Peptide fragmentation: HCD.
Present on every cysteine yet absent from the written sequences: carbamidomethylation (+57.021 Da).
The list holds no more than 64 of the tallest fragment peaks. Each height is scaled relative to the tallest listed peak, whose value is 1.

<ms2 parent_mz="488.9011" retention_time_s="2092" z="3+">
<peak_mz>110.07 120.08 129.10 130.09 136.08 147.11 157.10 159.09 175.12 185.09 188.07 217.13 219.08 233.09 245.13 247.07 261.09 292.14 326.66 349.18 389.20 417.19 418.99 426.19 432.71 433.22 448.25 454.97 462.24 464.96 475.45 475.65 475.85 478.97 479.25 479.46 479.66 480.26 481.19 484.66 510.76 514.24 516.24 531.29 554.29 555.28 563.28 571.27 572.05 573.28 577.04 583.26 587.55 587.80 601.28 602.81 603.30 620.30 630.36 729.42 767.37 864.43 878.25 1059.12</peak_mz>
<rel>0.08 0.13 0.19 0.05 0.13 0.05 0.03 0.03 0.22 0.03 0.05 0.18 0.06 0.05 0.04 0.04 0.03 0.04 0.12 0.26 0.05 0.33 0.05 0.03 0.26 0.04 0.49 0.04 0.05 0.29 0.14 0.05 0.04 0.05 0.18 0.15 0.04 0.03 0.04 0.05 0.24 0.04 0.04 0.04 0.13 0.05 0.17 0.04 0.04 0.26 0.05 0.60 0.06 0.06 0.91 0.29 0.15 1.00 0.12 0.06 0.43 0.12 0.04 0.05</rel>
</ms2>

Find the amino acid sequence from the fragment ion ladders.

The precursor's neutral mass is 1463.681 Da, given m/z 488.9011 and charge 3+.

For the y series, read from the C-terminus and start from water plus a proton (19.018):
y1 175.12: +156.10 = R
y3 349.18: +174.06 = a mass that would fit S + S
y4 448.25: +99.07 = V
y5 563.28: +115.03 = D
y6 620.30: +57.02 = G
y7 767.37: +147.07 = F
Step from the final y ion to the whole peptide (MH+): 697.32 = an unassigned stretch

With a proton (1.007) as the starting point, the b ladder from the N-terminus reads:
b? 417.19: +416.18 = an unassigned stretch
b? 514.24: +97.05 = P
b? 601.28: +87.04 = S

Joining the ladders at b 601.28 and y 767.37: 97.05 = P

What the steps support is [416.18 Da]PSPFGDV[174.06 Da]R; they leave the rest open.

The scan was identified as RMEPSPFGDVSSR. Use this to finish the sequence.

416.18 Da is RME, whose residues add up to 416.184.
174.06 Da is SS, whose residues add up to 174.064.
Whole peptide: calculated 1463.683 Da, measured 1463.681.

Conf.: very high, 99%
Annotation:
imm(F)	120.08
int. PS-CO	157.10
y1	175.12
int. PS	185.09
int. PF-CO	217.13
int. ME-CO	233.09
int. PF	245.13
int. ME	261.09
b5-H2O++	292.14
y3	349.18
a3	389.20
b3	417.19
y8++	432.71
y4	448.25
b4	514.24
y10-NH3++	516.24
y5	563.28
a5	573.28
b5-H2O	583.26
b5	601.28
y6	620.30
y7	767.37